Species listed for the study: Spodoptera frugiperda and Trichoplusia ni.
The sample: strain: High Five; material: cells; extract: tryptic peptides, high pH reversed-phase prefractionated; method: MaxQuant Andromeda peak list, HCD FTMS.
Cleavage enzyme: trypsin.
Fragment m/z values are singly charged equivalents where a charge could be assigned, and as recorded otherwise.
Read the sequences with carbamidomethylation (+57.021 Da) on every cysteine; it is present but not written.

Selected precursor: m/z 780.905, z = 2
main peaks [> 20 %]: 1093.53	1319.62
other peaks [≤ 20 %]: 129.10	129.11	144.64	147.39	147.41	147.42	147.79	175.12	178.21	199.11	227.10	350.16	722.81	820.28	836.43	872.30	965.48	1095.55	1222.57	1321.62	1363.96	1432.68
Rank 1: KLPEGAEENSFAIR (strong)
Formula: C68H109N19O23
Protein match: 1-phosphatidylinositol 4,5-bisphosphate phosphodiesterase gamma (LOC113505041, A0A7E5WSW5)
Residues: 455-468
Neutral mass: 1559.795 Da
Residues whose order the peaks leave open: K1-L2, G5-A6, E8-I13
Marked peaks:
175.12	y1
199.11	internal-PE-28
227.10	internal-PE
836.43	y7
965.48	y8
1093.53	y10
1222.57	y11
1319.62	y12